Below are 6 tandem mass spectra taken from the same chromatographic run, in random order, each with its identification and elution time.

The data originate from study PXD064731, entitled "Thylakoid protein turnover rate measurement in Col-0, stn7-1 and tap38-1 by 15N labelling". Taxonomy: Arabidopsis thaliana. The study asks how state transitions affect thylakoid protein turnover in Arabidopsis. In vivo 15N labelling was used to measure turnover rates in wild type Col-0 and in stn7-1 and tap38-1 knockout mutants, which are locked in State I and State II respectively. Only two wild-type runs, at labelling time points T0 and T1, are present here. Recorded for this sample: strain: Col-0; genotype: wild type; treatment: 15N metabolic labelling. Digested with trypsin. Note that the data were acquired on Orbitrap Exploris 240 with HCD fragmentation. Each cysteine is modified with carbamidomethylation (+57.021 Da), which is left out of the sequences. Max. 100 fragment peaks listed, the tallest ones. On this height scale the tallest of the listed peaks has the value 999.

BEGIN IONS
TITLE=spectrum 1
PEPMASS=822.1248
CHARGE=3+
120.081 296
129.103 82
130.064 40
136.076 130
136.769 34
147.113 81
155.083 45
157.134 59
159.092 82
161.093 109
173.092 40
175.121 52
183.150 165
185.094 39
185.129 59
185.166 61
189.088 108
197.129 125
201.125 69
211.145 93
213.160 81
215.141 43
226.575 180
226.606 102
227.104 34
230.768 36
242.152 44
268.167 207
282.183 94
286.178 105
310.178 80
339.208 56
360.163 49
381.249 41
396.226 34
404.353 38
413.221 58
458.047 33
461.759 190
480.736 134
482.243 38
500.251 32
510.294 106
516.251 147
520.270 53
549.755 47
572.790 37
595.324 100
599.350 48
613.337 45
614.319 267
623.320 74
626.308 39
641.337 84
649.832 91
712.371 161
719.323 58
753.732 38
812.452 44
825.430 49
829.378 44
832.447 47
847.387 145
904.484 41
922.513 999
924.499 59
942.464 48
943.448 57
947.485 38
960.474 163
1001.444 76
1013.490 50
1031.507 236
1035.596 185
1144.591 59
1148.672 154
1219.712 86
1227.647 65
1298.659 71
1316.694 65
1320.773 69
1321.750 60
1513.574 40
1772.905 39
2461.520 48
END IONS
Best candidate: TSSSDQLQIALTAILPIAMSIYK
How sure: 99%
Fragment matches: 922.51 (y8), 1031.51 (b10), 268.17 (internal ALT-H2O), 461.76 (y8++), 1035.60 (y9), 183.15 (internal LP-CO), 960.47 (b9), 712.37 (y6), 1148.67 (y10), 847.39 (b8), 136.08 (immonium Y), 197.13 (internal LT-H2O), 161.09 (a2), 189.09 (b2), 510.29 (y4), 286.18 (internal ALT), 282.18 (internal PIA), 211.15 (internal LP), 1219.71 (y11), 641.34 (y5), 129.10 (y1-H2O), 147.11 (y1), 310.18 (y2), 623.32 (y5-H2O), 1298.66 (b13-H2O), 1320.77 (y12), 201.13 (internal SI), 157.13 (internal IA-CO), 1144.59 (b11), 185.13 (internal IA), 719.32 (b7), 413.22 (internal PIAM), 943.45 (b9-NH3), 1013.49 (b10-H2O), 942.46 (b9-H2O), 613.34 (internal PIAMSI), 155.08 (internal TA-H2O), 242.15 (internal QL), 829.38 (b8-H2O), 215.14 (internal LT), 173.09 (internal TA)
Eluted at 104.2 min

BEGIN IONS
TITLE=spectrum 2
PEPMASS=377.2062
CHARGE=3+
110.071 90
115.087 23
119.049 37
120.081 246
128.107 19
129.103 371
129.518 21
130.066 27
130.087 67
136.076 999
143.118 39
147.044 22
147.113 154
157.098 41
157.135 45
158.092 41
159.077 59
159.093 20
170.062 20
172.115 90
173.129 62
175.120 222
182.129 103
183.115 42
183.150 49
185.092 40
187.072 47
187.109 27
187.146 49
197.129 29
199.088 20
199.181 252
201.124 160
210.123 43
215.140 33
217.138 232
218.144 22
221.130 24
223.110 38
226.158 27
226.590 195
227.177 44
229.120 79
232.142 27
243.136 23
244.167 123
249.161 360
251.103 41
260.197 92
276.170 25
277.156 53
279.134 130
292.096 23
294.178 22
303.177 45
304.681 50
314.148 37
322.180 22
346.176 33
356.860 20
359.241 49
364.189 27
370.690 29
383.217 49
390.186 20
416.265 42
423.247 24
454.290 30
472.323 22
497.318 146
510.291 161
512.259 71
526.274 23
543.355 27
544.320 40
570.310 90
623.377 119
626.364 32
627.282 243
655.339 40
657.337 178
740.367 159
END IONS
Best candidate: YIIIDEAHR
How sure: 98%
Fragment matches: 136.08 (immonium Y), 249.16 (a2), 627.28 (y5), 175.12 (y1), 740.37 (y6), 110.07 (immonium H), 512.26 (y4), 277.16 (b2), 383.22 (y3), 158.09 (y1-NH3), 314.15 (y5++), 370.69 (y6++)
Eluted at 26.0 min

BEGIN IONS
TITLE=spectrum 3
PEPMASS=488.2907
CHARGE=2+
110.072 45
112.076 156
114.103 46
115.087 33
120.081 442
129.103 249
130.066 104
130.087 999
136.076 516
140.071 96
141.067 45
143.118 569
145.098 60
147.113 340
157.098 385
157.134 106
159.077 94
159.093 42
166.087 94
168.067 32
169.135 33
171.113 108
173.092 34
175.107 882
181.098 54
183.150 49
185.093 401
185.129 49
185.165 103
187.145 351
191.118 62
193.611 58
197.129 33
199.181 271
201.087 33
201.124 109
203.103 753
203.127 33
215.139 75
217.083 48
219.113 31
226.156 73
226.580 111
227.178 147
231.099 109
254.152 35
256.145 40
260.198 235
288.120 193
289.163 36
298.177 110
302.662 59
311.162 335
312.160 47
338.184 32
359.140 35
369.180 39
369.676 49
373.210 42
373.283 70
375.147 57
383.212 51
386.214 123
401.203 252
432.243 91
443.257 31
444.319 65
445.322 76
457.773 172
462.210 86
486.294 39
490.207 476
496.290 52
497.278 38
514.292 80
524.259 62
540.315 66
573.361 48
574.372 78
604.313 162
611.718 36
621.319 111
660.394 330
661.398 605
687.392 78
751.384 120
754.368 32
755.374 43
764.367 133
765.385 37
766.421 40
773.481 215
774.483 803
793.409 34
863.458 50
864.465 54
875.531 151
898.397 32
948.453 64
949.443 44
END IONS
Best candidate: TTLSEAILK
How sure: 99%
Fragment matches: 130.09 (y1-NH3), 175.11 (a2), 203.10 (b2), 185.09 (b2-H2O), 147.11 (y1), 660.39 (y6), 401.20 (internal LSEA), 129.10 (y1-H2O), 260.20 (y2), 773.48 (y7), 288.12 (internal SEA), 298.18 (b3-H2O), 373.28 (y3), 444.32 (y4), 573.36 (y5)
Eluted at 33.3 min

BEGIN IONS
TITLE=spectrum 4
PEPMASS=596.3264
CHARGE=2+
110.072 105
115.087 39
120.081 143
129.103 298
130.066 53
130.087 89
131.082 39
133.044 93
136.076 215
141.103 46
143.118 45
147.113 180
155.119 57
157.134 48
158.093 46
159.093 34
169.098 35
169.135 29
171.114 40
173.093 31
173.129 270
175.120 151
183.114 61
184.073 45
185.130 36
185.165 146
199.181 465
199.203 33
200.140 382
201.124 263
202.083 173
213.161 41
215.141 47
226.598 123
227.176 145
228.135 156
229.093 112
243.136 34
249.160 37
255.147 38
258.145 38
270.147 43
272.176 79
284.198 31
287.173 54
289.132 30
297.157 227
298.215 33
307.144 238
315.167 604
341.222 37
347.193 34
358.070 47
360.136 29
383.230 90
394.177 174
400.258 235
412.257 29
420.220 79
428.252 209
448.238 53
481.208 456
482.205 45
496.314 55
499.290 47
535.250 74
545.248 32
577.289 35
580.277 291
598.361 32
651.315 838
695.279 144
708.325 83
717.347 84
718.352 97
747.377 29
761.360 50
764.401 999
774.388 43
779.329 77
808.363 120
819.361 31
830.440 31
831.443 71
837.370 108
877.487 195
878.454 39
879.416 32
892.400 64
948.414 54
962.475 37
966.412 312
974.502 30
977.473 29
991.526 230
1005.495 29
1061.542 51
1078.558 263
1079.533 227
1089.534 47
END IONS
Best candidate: ISNIIAVSSCK
How sure: 99%
Fragment matches: 764.40 (y7), 651.32 (y6), 315.17 (b3), 481.21 (y4), 200.14 (internal NI-CO), 129.10 (y1-H2O), 580.28 (y5), 173.13 (a2), 201.12 (b2), 1078.56 (y10), 307.14 (y2), 400.26 (a4), 991.53 (y9), 297.16 (b3-H2O), 428.25 (b4), 877.49 (y8), 147.11 (y1), 394.18 (y3), 202.08 (internal SN), 228.14 (internal NI), 133.04 (immonium C(cam)), 130.09 (y1-NH3), 183.11 (b2-H2O), 287.17 (a3), 1061.54 (y10-NH3), 157.13 (internal IA-CO), 184.07 (internal SN-H2O), 143.12 (internal AV-CO), 171.11 (internal AV), 258.15 (internal AVS), 341.22 (internal NII), 185.13 (internal IA), 298.22 (internal IIA), 284.20 (internal IAV), 289.13 (y2-H2O), 974.50 (y9-NH3), 412.26 (internal NIIA), 747.38 (y7-NH3)
Likely co-fragmented peptide: ILEEMETAEK [z=2] - 227.18 (b2), 347.19 (y3), 448.24 (y4), 577.29 (y5), 708.33 (y6), 837.37 (y7), 966.41 (y8)
Eluted at 29.0 min

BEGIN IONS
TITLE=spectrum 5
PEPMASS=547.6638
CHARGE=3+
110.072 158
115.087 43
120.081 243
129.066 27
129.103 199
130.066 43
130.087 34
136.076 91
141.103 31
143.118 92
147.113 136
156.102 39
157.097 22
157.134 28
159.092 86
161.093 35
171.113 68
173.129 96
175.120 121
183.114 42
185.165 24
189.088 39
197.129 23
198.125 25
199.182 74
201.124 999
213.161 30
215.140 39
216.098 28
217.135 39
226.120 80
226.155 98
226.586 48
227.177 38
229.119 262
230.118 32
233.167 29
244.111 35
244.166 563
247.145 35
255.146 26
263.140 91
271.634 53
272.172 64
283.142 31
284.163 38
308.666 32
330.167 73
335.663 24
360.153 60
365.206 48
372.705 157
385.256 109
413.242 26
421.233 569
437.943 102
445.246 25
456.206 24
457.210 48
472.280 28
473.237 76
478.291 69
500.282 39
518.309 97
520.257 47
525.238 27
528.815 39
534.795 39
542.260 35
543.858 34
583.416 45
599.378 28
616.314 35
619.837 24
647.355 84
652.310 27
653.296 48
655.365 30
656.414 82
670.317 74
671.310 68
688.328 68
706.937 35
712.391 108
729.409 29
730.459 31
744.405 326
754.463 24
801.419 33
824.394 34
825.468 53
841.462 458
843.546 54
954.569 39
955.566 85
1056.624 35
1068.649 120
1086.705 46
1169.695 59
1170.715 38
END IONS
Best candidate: DITPQGPVHILLIPK
How sure: 99%
Fragment matches: 201.12 (a2), 244.17 (y2), 229.12 (b2), 129.10 (y1-H2O), 110.07 (immonium H), 147.11 (y1), 437.94 (y12+++), 226.16 (y2-H2O), 656.41 (y12++), 330.17 (b3), 1086.71 (y10), 583.42 (y5), 706.94 (y13++), 130.09 (y1-NH3), 543.86 (y10++), 283.14 (internal PQG), 599.38 (y11-NH3++)
Likely co-fragmented peptide: TSGNLSQIPPFDIPR [z=3] - 175.12 (y1), 189.09 (b2), 272.17 (y2), 360.15 (b4), 385.26 (y3), 473.24 (b5), 500.28 (y4), 647.36 (y5), 688.33 (b7), 744.41 (y6), 841.46 (y7)
Eluted at 56.5 min

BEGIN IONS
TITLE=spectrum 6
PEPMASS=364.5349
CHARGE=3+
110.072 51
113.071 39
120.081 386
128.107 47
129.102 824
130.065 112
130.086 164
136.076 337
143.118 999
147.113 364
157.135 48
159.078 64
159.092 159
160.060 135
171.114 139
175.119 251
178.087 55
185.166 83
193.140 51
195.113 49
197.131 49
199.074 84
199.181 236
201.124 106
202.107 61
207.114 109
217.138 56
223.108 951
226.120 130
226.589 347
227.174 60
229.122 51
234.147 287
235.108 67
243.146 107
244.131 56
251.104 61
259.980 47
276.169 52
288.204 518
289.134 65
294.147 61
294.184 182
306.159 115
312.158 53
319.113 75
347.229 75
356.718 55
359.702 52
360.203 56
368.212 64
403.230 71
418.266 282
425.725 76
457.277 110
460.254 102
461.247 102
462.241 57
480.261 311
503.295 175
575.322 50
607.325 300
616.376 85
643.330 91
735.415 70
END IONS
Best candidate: GLADKFGDLR
How sure: 99%
Fragment matches: 143.12 (a2), 288.20 (y2), 120.08 (immonium F), 607.33 (y5), 175.12 (y1), 171.11 (b2), 461.25 (y8++), 460.25 (y4), 425.73 (y7++), 403.23 (y3), 735.42 (y6), 368.21 (y6++), 359.70 (y6-NH3++)
Eluted at 30.2 min